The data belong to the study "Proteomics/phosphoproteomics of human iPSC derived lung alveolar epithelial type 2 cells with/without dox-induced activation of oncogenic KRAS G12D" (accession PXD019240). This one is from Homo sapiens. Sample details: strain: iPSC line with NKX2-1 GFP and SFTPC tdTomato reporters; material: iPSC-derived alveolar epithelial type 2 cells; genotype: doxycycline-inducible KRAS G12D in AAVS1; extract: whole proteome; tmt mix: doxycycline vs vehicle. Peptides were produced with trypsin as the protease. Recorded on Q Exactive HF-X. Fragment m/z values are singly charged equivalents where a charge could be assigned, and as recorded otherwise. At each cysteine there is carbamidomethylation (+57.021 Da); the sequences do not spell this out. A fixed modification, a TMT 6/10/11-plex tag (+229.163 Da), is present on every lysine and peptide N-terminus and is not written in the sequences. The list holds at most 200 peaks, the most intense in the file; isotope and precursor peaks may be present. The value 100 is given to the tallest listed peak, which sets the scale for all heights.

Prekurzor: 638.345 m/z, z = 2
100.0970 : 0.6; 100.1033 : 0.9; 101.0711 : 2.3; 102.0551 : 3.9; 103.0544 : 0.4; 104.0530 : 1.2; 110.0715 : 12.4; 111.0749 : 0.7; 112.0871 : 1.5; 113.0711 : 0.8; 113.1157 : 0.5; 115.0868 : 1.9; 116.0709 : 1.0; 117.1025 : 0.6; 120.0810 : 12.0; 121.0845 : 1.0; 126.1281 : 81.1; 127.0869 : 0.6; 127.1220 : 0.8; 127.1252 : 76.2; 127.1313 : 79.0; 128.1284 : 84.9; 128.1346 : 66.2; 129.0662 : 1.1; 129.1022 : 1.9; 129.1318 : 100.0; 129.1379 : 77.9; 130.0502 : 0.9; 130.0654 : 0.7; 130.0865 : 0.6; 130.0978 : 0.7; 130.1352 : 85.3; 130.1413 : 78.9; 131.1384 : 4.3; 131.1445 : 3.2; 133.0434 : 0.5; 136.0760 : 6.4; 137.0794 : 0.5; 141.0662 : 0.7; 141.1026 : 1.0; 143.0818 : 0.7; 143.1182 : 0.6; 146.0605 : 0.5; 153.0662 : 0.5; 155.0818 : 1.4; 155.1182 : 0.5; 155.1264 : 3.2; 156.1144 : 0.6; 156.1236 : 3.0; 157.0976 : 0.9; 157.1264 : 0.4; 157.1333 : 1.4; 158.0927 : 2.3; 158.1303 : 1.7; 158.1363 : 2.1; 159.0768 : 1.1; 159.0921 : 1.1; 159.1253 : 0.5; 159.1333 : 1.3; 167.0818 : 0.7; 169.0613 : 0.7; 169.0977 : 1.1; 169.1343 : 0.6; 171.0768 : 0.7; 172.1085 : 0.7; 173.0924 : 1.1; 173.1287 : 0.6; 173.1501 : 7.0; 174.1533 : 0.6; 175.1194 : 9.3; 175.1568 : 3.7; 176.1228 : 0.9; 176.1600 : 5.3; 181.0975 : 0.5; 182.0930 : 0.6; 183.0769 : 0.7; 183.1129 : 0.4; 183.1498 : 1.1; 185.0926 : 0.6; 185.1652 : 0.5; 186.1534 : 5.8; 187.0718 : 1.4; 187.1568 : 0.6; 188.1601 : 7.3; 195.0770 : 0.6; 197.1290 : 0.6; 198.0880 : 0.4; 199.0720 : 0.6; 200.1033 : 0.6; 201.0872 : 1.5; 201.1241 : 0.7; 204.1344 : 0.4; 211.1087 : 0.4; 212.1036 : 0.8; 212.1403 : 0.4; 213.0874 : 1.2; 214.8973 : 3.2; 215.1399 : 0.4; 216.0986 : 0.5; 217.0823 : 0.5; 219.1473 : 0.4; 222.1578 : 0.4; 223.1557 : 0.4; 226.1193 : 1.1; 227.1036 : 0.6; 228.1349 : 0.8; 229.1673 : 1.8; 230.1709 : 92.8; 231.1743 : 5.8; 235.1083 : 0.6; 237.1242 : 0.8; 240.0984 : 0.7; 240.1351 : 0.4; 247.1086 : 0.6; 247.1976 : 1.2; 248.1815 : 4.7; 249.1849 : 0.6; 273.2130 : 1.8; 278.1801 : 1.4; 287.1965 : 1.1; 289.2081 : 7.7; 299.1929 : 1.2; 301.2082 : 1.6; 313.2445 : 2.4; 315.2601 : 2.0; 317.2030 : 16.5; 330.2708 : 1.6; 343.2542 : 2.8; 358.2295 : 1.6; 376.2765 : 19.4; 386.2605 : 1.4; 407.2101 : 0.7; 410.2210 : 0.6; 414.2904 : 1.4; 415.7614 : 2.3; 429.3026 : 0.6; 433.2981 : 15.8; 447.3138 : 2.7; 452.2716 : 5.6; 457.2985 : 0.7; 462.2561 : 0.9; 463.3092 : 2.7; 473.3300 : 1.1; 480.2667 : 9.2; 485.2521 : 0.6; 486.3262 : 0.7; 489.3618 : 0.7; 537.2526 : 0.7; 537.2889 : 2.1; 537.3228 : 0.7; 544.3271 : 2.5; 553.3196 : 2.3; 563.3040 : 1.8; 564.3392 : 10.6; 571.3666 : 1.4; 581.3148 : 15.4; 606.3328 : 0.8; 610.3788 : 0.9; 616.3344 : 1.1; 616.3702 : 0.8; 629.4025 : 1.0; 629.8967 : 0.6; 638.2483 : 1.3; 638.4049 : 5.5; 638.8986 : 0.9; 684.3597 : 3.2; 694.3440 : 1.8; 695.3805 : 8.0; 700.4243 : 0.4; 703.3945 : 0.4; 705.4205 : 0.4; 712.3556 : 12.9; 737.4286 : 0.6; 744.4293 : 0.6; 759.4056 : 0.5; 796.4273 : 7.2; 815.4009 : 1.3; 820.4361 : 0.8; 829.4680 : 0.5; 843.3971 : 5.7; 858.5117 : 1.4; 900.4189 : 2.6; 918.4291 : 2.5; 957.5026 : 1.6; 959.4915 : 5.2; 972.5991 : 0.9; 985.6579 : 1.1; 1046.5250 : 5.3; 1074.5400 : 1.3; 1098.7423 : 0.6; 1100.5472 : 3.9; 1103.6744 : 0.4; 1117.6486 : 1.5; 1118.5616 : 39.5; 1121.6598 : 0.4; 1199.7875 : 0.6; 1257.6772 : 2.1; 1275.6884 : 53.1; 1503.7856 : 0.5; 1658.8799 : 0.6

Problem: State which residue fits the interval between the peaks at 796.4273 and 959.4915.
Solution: Delta = 163.0642; match: tyrosine (Y) (residue mass 163.0633).

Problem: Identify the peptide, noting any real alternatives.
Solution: SYTMMGK (prob. 99%)

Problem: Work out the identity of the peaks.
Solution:
* 104.05 = immonium M
* 126.13 = reporter
* 127.12 = reporter
* 127.13 = reporter
* 127.13 = reporter
* 128.13 = reporter
* 128.13 = reporter
* 129.13 = reporter
* 129.14 = reporter
* 130.14 = reporter
* 130.14 = reporter
* 131.14 = reporter
* 131.14 = reporter
* 136.08 = immonium Y
* 137.08 = immonium Y+i
* 230.17 = whole tag
* 231.17 = whole tag+i
* 289.21 = a(1)
* 317.20 = b(1)
* 376.28 = y(1)
* 433.30 = y(2)
* 452.27 = a(2)
* 462.26 = b(2)-H2O
* 480.27 = b(2)
* 553.32 = a(3)
* 563.30 = b(3)-H2O
* 564.34 = y(3)
* 581.31 = b(3)
* 684.36 = a(4)
* 694.34 = b(4)-H2O
* 695.38 = y(4)
* 712.36 = b(4)
* 796.43 = y(5)
* 815.40 = a(5)
* 843.40 = b(5)
* 900.42 = b(6)
* 959.49 = y(6)
* 1275.69 = parent

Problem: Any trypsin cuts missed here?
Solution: None were missed.

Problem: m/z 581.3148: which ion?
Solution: The m/z 581.3148 peak is b(3), meaning the first 3 residues (SYT), charge 1+.

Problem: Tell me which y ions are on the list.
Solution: y1, y2, y3, y4, y5 and y6.